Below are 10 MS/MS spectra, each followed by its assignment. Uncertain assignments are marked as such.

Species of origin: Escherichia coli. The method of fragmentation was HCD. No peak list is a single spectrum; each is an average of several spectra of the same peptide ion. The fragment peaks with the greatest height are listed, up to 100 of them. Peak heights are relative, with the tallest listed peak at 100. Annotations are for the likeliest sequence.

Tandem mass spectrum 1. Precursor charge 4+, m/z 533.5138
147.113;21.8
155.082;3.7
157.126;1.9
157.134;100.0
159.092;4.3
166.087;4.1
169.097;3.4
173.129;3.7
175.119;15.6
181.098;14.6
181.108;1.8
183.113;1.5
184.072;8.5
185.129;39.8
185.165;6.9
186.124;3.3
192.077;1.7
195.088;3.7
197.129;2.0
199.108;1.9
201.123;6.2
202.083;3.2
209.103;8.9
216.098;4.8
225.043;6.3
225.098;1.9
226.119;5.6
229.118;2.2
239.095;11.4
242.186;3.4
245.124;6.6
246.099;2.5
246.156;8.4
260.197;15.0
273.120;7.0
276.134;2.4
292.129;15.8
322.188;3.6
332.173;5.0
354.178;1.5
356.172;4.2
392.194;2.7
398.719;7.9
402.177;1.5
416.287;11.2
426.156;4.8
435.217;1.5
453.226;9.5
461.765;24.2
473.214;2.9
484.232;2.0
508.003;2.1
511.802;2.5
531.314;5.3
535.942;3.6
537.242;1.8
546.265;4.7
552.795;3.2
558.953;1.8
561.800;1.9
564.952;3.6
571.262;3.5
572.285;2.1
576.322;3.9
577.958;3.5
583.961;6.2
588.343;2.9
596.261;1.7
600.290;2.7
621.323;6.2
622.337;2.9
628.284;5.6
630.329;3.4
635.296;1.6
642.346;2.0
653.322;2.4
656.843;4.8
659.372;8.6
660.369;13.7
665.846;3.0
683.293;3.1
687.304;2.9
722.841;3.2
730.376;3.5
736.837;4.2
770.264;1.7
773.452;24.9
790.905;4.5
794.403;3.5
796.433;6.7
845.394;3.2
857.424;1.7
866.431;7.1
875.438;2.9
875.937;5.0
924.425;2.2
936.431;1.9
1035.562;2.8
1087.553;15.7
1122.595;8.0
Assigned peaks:
- y1, 147.11
- a2, 157.13
- internal GSG-H2O, 184.07
- b2, 185.13
- internal GSG, 202.08
- internal SGA, 216.10
- y2-H2O, 242.19
- y2, 260.20
- internal GSGA, 273.12
- internal GAF, 276.13
- y7++, 398.72
- y4, 416.29
- y5, 531.31
- y11-H2O++, 561.80
- y6-NH3, 642.35
- y6, 659.37
- b15++, 736.84
- y7, 796.43
- y18++, 924.43
- b19++, 936.43
- y10-H2O, 1035.56
- y11-H2O, 1122.60
What it could be:
  AIVGSGAFAH[+79.9663]SSGIHQDGVLK [high]
Protein's organism: Escherichia coli

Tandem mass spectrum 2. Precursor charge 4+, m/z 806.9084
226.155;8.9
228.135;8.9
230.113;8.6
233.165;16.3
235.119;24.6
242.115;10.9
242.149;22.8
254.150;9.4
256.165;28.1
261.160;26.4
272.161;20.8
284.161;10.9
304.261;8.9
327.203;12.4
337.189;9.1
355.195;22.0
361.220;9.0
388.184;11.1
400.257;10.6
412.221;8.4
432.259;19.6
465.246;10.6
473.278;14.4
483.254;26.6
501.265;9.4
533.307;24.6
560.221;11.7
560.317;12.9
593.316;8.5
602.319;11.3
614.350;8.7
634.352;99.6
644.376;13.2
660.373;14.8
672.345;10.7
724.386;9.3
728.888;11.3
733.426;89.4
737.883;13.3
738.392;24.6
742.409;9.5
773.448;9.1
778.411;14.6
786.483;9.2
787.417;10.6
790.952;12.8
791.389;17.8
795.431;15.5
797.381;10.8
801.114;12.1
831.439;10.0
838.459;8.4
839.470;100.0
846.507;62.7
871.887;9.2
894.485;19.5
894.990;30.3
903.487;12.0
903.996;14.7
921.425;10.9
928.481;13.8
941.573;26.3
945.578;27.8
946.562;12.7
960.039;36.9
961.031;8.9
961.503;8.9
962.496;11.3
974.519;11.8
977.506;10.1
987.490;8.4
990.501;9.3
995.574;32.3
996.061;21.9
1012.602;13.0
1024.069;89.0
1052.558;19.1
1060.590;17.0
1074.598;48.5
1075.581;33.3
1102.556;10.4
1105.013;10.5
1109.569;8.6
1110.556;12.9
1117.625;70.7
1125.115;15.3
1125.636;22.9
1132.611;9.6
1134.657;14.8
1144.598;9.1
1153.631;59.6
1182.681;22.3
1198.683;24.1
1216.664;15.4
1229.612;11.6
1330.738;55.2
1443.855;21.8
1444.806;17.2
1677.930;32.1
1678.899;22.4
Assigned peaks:
- b3, 256.17
- b4, 327.20
- y14+++, 533.31
- y6, 660.37
- y7, 773.45
- y27+++, 990.50
- b11, 1052.56
- y11, 1198.68
What it could be:
  ALAAGADVVHFDVMDN[+0.9840]HYVPNLTIGPM[+15.9949]VLK [low]
  ALAAGADVVHFDVM[+15.9949]DN[+0.9840]HYVPNLTIGPMVLK [very low]

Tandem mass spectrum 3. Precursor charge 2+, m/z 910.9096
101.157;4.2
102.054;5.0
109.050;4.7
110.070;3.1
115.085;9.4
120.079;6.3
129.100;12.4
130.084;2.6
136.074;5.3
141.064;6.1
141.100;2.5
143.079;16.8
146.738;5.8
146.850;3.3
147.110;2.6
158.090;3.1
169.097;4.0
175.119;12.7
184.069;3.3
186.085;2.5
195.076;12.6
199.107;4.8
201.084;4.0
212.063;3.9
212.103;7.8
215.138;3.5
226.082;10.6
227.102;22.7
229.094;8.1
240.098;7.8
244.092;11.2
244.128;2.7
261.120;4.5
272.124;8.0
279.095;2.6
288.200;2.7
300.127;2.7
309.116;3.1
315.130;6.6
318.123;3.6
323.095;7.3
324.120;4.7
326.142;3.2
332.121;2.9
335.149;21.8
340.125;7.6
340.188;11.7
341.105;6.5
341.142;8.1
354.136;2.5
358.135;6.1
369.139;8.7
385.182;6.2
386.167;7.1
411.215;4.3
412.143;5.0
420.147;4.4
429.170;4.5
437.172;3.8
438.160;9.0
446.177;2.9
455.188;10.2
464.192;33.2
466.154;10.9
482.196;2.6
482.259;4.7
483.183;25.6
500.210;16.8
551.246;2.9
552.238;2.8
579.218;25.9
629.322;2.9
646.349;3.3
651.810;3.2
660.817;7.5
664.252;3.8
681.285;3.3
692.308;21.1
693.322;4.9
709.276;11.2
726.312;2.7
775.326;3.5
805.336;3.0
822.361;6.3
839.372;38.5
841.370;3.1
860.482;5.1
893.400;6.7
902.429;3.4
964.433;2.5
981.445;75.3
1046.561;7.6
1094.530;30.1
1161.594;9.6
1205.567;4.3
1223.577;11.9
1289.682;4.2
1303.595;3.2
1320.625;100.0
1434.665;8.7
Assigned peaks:
- imm E, 102.05
- a2, 115.09
- imm F, 120.08
- b2, 143.08
- y1-NH3, 158.09
- y1, 175.12
- internal PE-CO, 199.11
- internal AE, 201.08
- internal EN-H2O, 226.08
- internal PE, 227.10
- internal EN, 244.09
- a3, 244.13
- b3, 272.12
- internal AEN, 315.13
- y2-NH3, 318.12
- y2, 335.15
- internal PEL, 340.19
- b4-NH3, 369.14
- b4, 386.17
- y3-H2O, 446.18
- y3, 464.19
- internal PELAA, 482.26
- b5-H2O, 483.18
- y4, 579.22
- internal PELAAF, 629.32
- y11-H2O++, 651.81
- y11++, 660.82
- y5, 692.31
- y5 isotope, 693.32
- b7-H2O, 709.28
- b8-H2O, 822.36
- y6, 839.37
- b9-H2O, 893.40
- b10-H2O, 964.43
- y8, 981.45
- y9, 1094.53
- y10-H2O, 1205.57
- y10, 1223.58
- y11-NH3, 1303.60
- y11, 1320.63
What it could be:
  AAENN[+0.9840]PELAAFIDEC[+57.0215]R [low]
  AAEN[+0.9840]NPELAAFIDEC[+57.0215]R [low]
Protein's organism: Escherichia coli

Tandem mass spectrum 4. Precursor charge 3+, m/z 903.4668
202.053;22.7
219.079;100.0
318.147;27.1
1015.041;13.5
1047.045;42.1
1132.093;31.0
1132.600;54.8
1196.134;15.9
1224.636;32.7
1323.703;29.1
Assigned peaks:
- b2, 219.08
- b3, 318.15
- y18-CH4SO++, 1015.04
- y18++, 1047.05
- y20++, 1132.09
- y20++ isotope, 1132.60
- y10, 1224.64
- y11, 1323.70
What it could be:
  AM[+15.9949]VQGITQNNAQIVFEALM[+15.9949]SNLRK [high]
Protein's organism: Escherichia coli

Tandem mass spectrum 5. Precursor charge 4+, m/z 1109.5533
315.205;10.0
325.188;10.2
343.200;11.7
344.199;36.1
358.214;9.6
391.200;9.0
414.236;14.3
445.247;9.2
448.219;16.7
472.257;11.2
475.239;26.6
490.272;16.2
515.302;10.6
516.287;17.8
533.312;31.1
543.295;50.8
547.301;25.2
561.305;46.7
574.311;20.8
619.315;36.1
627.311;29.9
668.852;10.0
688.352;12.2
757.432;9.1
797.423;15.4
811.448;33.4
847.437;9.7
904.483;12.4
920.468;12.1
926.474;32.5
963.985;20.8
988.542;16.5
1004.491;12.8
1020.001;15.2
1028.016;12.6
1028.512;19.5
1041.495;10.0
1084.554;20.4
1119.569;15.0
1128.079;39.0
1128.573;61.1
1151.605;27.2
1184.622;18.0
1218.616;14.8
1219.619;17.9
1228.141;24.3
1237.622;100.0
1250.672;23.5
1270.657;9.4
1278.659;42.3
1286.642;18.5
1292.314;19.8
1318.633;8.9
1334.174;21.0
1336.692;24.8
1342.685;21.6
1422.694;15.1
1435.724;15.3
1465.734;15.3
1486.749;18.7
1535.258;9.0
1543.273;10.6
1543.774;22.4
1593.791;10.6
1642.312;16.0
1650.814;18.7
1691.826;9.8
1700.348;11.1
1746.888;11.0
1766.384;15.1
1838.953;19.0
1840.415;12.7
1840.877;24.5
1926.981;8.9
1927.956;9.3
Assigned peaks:
- internal ATGL, 343.20
- internal PVF, 344.20
- b4, 391.20
- b5, 448.22
- internal PVFM, 475.24
- a6, 533.31
- b6-H2O, 543.30
- b6, 561.31
- internal PVFMV, 574.31
- y10++, 619.32
- y11++, 668.85
- b8, 757.43
- y6, 811.45
- y15++, 920.47
- y7, 926.47
- y16++, 963.99
- y17++, 1028.02
- y17++ isotope, 1028.51
- y8, 1041.50
- y18++, 1084.55
- y19-NH3++, 1119.57
- y19++, 1128.08
- y19++ isotope, 1128.57
- y20++, 1184.62
- y10-H2O, 1219.62
- y21++, 1228.14
- y10, 1237.62
- y22++, 1278.66
- y33+++, 1292.31
- y23-NH3++, 1334.17
- y11, 1336.69
- y23++, 1342.69
- y24++, 1435.72
- y12, 1465.73
- y26++, 1543.27
- y26++ isotope, 1543.77
- y27++, 1593.79
- y28-H2O++, 1642.31
- y29-H2O++, 1691.83
- y30++, 1766.38
- y16, 1926.98
- y16 isotope, 1927.96
What it could be:
  AFATGLPVFMVN[+0.9840]TNTWQTSLSLQSFNLEVPVDDHERIEK [high]
  AFATGLPVFMVNTN[+0.9840]TWQTSLSLQSFNLEVPVDDHERIEK [very low]
Protein's organism: Escherichia coli

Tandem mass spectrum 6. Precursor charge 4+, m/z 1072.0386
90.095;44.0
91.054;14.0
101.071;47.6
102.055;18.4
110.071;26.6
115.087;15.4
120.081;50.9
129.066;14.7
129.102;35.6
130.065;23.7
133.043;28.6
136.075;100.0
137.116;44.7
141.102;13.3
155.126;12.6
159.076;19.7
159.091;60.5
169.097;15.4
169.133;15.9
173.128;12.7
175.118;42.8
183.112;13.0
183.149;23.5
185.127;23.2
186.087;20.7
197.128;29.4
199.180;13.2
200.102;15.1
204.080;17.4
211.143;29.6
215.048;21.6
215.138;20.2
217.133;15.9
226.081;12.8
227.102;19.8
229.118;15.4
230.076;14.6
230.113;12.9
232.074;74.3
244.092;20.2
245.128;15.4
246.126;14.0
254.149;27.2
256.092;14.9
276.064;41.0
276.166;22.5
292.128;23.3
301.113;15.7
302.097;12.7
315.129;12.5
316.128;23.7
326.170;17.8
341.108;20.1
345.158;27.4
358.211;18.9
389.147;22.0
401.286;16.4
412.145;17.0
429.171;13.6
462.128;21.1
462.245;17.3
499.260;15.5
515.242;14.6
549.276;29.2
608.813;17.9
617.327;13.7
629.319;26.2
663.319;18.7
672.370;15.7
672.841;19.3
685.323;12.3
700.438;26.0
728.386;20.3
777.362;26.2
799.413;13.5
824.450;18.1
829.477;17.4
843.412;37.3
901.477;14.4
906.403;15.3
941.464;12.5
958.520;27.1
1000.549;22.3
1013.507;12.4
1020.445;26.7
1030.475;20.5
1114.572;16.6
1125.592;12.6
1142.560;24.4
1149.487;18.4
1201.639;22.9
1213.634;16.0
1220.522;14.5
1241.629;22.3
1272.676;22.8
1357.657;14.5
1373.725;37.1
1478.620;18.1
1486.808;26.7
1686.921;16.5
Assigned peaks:
- imm Q, 101.07
- imm E, 102.06
- imm C(cam), 133.04
- y1, 175.12
- a2, 204.08
- b2, 232.07
- internal NDA, 301.11
- internal N[+0.9840]GE, 302.10
- internal DAQ, 315.13
- b3, 345.16
- internal C[+57.0215]DL, 389.15
- y3, 401.29
- internal NDAQ, 429.17
- internal DAC[+57.0215]D, 462.13
- b10++, 515.24
- b6, 629.32
- y6, 700.44
- b7, 728.39
- y7, 829.48
- b8, 843.41
- y8, 958.52
- a11, 1114.57
- b11, 1142.56
- y10, 1201.64
- a12, 1213.63
- b12, 1241.63
- y11, 1272.68
- y12, 1373.73
- y13, 1486.81
- y15, 1686.92
What it could be:
  AC[+57.0215]IAGRVN[+0.9840]GELVDAC[+57.0215]DLIENDAQLSIITAKDEEGLEIIR [very high]
Protein's organism: Escherichia coli

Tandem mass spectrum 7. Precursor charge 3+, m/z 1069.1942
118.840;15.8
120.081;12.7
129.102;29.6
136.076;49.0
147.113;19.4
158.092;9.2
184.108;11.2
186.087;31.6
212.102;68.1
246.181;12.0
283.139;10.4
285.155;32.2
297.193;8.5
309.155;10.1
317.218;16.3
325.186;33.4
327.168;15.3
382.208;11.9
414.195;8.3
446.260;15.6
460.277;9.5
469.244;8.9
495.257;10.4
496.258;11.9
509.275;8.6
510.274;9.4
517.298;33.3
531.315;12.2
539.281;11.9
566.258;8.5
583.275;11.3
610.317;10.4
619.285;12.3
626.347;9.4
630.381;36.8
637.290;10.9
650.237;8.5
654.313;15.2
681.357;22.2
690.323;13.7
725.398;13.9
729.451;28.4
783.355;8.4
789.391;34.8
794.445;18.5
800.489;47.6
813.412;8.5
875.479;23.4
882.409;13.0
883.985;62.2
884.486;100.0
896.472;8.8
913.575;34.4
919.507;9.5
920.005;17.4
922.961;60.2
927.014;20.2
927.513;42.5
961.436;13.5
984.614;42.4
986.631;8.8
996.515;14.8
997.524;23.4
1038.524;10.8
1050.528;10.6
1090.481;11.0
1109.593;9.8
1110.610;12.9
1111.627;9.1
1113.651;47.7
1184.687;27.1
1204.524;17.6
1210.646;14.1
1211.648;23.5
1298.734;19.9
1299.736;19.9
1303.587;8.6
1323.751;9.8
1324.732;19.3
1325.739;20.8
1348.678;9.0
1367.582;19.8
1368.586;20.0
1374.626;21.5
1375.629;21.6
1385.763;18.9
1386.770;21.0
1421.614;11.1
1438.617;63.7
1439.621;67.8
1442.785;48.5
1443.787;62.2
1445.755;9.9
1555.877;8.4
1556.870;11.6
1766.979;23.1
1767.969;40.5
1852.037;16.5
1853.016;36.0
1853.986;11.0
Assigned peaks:
- b3-H2O++, 120.08
- y1-H2O, 129.10
- imm Y, 136.08
- y1, 147.11
- internal NA-CO, 158.09
- internal NA, 186.09
- y2, 246.18
- y3, 317.22
- y4, 446.26
- y5, 517.30
- b6, 619.29
- y6, 630.38
- b7, 690.32
- b8-CH4SO, 725.40
- y7, 729.45
- b8, 789.39
- y8, 800.49
- y18-H2O++, 875.48
- b18++, 882.41
- y18++, 884.49
- y9, 913.58
- y19++, 920.01
- b10, 961.44
- y10, 984.61
- b11, 1090.48
- y11, 1113.65
- y12, 1184.69
- b13, 1204.52
- y13, 1298.73
- y13 isotope, 1299.74
- b14-CH4SO, 1303.59
- b14, 1367.58
- b14 isotope, 1368.59
- b15-CH4SO, 1374.63
- b15-CH4SO isotope, 1375.63
- y14, 1385.76
- y14 isotope, 1386.77
- b15-NH3, 1421.61
- b15, 1438.62
- b15 isotope, 1439.62
- y15, 1442.79
- y15 isotope, 1443.79
- y16, 1555.88
- y16 isotope, 1556.87
What it could be:
  AKGM[+15.9949]NTAVGDEGGYAPN[+0.9840]LGSNAEALAVIAEAVK [high]
Protein's organism: Escherichia coli

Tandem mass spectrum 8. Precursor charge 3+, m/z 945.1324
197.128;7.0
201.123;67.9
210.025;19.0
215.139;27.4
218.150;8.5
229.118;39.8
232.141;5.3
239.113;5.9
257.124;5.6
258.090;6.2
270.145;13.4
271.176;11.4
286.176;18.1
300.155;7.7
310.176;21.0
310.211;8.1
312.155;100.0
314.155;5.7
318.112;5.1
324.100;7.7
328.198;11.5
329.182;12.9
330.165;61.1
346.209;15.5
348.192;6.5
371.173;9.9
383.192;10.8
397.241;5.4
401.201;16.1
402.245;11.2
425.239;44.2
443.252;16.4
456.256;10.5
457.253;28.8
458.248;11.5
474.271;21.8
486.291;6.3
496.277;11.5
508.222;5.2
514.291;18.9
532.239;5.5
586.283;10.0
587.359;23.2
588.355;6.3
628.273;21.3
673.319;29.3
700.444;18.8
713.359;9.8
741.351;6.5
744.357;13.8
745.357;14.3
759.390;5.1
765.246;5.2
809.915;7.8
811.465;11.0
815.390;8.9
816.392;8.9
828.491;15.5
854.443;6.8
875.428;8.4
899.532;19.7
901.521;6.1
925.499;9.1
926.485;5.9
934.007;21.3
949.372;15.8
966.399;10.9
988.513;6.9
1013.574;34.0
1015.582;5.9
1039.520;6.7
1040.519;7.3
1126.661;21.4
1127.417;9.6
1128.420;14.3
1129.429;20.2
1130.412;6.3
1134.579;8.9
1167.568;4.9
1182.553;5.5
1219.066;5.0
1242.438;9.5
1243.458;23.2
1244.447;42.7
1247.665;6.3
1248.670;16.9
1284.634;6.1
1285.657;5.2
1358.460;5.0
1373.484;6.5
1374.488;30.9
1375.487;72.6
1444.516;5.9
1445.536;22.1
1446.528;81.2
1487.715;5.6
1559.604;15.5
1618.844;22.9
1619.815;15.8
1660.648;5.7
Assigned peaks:
- y2-NH3, 201.12
- y2, 218.15
- y3-H2O, 328.20
- y3-NH3, 329.18
- y3, 346.21
- b3, 348.19
- y4-H2O, 456.26
- y4, 474.27
- b4, 508.22
- y7-NH3, 811.47
- y7, 828.49
- y8, 899.53
- y17-H2O++, 925.50
- b8-NH3, 949.37
- b8, 966.40
- y9, 1013.57
- y10, 1126.66
What it could be:
  ALYC[+57.0215]TENNPPFDN[+0.9840]GLLNAQLLQQAK [moderate]
  ALYC[+57.0215]TEN[+0.9840]NPPFDNGLLNAQLLQQAK [very low]
  ALYC[+57.0215]TENN[+0.9840]PPFDNGLLNAQLLQQAK [very low]
Protein's organism: Escherichia coli

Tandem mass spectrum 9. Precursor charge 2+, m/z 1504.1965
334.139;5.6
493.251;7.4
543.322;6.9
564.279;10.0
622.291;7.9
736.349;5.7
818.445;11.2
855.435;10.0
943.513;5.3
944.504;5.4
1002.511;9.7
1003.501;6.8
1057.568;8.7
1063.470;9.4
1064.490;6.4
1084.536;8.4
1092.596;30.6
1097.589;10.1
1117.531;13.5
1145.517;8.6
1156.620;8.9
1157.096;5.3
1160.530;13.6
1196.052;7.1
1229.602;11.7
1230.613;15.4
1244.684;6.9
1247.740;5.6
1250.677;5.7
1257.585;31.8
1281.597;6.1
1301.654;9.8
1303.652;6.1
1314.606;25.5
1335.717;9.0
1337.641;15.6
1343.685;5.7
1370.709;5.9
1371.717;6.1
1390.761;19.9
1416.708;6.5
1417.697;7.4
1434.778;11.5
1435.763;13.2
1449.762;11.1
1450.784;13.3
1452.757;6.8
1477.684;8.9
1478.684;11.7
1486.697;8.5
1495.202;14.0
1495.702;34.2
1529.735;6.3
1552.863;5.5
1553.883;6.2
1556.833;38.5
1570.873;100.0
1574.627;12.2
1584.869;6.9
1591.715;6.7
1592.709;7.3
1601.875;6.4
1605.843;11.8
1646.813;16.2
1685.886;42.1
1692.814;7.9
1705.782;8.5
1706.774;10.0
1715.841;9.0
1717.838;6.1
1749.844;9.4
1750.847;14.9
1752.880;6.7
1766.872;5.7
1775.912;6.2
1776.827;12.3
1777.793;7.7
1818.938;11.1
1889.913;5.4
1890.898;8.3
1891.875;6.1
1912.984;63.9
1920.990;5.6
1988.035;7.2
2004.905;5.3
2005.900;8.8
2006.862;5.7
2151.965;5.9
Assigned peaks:
- b3, 334.14
- y4, 493.25
- y5, 622.29
- b8, 855.44
- b9, 1002.51
- b9 isotope, 1003.50
- y10, 1063.47
- y10 isotope, 1064.49
- b21-H2O++, 1084.54
- b10, 1117.53
- y21++, 1145.52
- y11, 1160.53
- y22++, 1196.05
- b11, 1230.61
- y12, 1257.59
- b12, 1301.65
- y13, 1314.61
- y25++, 1337.64
- b13, 1416.71
- b13 isotope, 1417.70
- y14, 1477.68
- y14 isotope, 1478.68
- precursor-H2O++, 1495.20
- precursor-NH3++, 1495.70
- y15, 1591.72
- y15 isotope, 1592.71
- y16, 1706.77
- b16, 1750.85
- y17, 1777.79
- y18, 1890.90
- y18 isotope, 1891.88
- y19, 2005.90
What it could be:
  AFDLGITHFDLAN[+0.9840]NYGPPPGSAEENFGR [high]
  AFDLGITHFDLANN[+0.9840]YGPPPGSAEENFGR [very low]
Protein's organism: Escherichia coli

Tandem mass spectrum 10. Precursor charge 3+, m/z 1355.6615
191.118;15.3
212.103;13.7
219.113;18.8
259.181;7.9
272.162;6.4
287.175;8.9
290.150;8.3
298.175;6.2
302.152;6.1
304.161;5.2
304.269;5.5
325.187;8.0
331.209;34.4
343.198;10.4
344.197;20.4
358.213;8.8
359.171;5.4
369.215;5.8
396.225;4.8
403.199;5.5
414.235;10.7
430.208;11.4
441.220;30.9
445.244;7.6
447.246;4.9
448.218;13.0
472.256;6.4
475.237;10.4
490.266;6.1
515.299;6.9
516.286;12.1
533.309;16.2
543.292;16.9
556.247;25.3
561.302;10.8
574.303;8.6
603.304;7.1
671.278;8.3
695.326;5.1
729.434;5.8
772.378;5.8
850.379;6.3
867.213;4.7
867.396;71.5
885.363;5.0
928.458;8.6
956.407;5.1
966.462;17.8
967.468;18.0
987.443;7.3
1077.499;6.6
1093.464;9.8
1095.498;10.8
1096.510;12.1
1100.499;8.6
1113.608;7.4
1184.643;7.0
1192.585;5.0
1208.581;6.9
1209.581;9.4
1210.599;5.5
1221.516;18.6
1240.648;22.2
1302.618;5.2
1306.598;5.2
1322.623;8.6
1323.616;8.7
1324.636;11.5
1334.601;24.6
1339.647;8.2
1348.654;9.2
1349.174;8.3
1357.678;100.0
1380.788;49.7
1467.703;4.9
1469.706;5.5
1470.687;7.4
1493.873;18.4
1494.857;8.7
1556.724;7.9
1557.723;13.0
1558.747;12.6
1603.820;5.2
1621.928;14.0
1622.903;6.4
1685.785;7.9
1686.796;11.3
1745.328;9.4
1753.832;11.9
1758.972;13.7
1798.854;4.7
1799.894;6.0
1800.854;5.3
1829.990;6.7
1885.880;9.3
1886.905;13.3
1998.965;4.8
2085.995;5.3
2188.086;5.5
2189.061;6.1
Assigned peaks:
- a2, 191.12
- b2, 219.11
- internal TGL, 272.16
- b3, 290.15
- y2, 304.16
- internal ATGL, 343.20
- internal PVF, 344.20
- internal TGLP, 369.22
- b5-H2O, 430.21
- y3, 441.22
- b5, 448.22
- internal PVFM, 475.24
- a6, 533.31
- b6-H2O, 543.29
- y4, 556.25
- b6, 561.30
- internal PVFMV, 574.30
- y5, 671.28
- y7, 867.40
- y8, 966.46
- y8 isotope, 967.47
- y9-H2O, 1077.50
- y9, 1095.50
- y9 isotope, 1096.51
- y10, 1208.58
- y10 isotope, 1209.58
- y10 2nd isotope, 1210.60
- y11-NH3, 1306.60
- y11, 1323.62
- y11 isotope, 1324.64
- y12, 1470.69
- y13, 1557.72
- y13 isotope, 1558.75
- y14, 1685.79
- y14 isotope, 1686.80
- y15, 1798.85
- y31-NH3++, 1800.85
- y16, 1885.88
- y16 isotope, 1886.91
- y17, 1998.97
- y18, 2086.00
What it could be:
  AFATGLPVFMVNTNTWQTSLSLQSFN[+0.9840]LEVPVDDHER [very high]
Protein's organism: Escherichia coli